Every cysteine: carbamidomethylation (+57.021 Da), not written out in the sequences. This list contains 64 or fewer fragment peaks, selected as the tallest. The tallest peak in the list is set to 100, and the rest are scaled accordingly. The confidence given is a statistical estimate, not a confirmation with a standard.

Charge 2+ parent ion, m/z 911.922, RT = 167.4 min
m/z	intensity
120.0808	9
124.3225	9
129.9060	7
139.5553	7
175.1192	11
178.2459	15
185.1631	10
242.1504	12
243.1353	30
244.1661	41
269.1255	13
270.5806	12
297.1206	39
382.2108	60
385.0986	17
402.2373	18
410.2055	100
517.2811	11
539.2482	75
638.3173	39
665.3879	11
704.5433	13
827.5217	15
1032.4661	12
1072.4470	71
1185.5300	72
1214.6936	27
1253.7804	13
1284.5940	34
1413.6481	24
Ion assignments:
ion	m/z
y2	244.1661
y4	402.2373
y9	1072.4470
y10	1185.5300
y11	1284.5940
y12	1413.6481
b3	297.1206
b4	410.2055
b5	539.2482
b6	638.3173
a3	269.1255
a4	382.2108
internal IE	243.1353
Match: [Gln->pyro-Glu]-QNAIEVICSYMESAPK
Match confidence: strong, 90%
Formula: C78H123N19O27S2
Calculated mass: 1821.8277 Da
Matched intensity: 74%
Protein's organism: Caenorhabditis elegans
Precursor neutral mass: 1821.829 Da

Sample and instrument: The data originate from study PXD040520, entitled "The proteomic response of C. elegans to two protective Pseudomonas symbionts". Sample origin: Caenorhabditis elegans. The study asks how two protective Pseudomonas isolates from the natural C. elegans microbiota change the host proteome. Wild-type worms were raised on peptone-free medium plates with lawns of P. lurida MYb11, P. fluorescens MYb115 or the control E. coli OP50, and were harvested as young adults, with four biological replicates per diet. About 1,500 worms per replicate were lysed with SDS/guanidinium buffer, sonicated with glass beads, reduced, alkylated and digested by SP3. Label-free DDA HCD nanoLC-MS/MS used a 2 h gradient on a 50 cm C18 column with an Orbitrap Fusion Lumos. Conditions of this sample: material: whole body; genotype: wild type; treatment: Escherichia coli OP50 (control); time: 12 h post L4 (young adult); medium: peptone-free medium plates. Protein digestion was performed with trypsin. Run on Orbitrap Fusion Lumos, fragmented with HCD.